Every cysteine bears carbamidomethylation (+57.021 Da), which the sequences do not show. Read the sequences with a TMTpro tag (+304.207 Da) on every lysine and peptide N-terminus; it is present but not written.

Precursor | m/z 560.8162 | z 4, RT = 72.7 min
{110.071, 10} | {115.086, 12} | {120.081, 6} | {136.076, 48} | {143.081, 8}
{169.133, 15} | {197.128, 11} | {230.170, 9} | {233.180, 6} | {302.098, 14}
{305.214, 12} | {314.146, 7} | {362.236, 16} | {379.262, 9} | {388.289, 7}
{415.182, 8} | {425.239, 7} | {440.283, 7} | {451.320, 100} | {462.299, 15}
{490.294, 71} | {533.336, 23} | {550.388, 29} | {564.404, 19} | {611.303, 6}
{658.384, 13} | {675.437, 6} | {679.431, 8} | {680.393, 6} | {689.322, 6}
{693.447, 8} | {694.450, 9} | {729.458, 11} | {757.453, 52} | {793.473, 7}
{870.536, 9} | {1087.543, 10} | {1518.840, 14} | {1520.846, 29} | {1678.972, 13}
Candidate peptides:
* GQAPVIDGELYNEVK: very strong, 99%
Modified residues: only the fixed ones; Intensity explained: 70%; Bond coverage: 9 of 14; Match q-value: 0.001; Protein's organism: Rattus norvegicus; Observed mass: 2239.236 Da
Fragment matches:
- 136.08: imm Y
- 169.13: int. PV-CO
- 197.13: int. PV
- 302.10: int. DGE
- 305.21: intact tag
- 362.24: b1
- 415.18: int. IDGE
- 425.24: int. PVID
- 451.32: y1
- 462.30: a2
- 490.29: b2
- 533.34: a3
- 550.39: y2
- 611.30: int. PVIDGE
- 658.38: b4
- 679.43: y3
- 729.46: a5
- 757.45: b5
- 793.47: y4
- 870.54: b6

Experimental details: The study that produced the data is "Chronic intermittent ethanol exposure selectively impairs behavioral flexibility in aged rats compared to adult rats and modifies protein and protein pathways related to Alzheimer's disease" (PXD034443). The sample comes from Rattus norvegicus. Recorded for this sample: material: hippocampus; time: aged (70 weeks old at start); tmt mix: ethanol gavage and water gavage rats; fraction: 19. Proteolysis was carried out with trypsin. Spectrometer: Q Exactive HF.